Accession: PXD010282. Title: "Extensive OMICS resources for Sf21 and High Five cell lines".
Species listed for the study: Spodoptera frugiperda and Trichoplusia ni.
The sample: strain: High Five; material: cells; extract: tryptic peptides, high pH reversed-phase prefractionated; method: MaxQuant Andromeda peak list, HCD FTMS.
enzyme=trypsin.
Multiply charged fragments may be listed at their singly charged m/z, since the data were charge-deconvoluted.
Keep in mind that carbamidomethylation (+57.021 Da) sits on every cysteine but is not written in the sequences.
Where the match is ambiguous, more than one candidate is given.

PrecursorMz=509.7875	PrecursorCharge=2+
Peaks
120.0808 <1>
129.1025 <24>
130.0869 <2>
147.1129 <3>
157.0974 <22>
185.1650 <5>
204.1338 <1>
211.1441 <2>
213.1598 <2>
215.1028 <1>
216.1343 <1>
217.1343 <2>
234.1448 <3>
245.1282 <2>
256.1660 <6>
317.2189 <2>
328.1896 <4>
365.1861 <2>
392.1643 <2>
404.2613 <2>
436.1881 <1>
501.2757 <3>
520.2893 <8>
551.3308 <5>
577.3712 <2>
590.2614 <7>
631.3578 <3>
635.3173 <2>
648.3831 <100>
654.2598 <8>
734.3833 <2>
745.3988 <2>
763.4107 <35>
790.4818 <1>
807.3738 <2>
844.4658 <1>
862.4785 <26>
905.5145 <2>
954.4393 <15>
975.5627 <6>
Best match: [Carbamyl]-IVDPFTRK
Reliability: medium
Peak identities: 648.3831 = y5; 763.4107 = y6; 862.4785 = y7; 129.1025 = a1; 157.0974 = b1; 256.1660 = b2; 551.3308 = y4; 501.2757 = parent-NH3(2+); 147.1129 = y1; 631.3578 = y5-NH3; 245.1282 = int PF; 130.0869 = y1-NH3; 217.1343 = int PF-CO; 404.2613 = y3; 745.3988 = y6-H2O; 844.4658 = y7-H2O; 215.1028 = int VD; 120.0808 = immonium F